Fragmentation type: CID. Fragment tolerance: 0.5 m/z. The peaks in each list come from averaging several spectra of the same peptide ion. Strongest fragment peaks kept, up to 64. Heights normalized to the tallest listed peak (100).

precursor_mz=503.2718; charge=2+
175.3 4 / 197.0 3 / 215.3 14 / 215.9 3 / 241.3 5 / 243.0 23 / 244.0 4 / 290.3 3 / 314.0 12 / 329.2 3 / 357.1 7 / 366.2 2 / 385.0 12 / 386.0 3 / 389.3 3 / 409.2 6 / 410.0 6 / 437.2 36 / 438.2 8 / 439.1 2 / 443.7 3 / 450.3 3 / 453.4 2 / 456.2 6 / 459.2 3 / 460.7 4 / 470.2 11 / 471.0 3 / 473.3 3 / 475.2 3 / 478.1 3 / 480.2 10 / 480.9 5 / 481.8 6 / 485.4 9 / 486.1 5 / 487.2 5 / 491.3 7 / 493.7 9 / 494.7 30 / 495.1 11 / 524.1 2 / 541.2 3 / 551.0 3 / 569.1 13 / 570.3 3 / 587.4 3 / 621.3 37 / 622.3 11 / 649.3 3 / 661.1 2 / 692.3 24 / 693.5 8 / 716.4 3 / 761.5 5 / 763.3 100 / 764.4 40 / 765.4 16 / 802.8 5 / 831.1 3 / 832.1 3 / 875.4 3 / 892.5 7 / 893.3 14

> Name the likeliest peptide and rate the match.
IEAALAFDR
Certainty: 99%

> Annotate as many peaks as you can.
y7 = 763.3, y7+i = 764.4, y5 = 621.3, y3 = 437.2, y6 = 692.3, b2 = 243.0, b6 = 569.1, b4 = 385.0, b3 = 314.0, a5 = 470.2, y5+i = 622.3, p-NH3^2 = 495.1, b5-H2O = 480.2, y3+i = 438.2, y8 = 892.5, y8-NH3 = 875.4, b4+i = 386.0, b7 = 716.4

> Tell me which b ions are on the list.
b2, b3, b4, b6 and b7.

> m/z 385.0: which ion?
The m/z 385.0 peak is b4, meaning the first 4 residues (IEAA), charge 1+.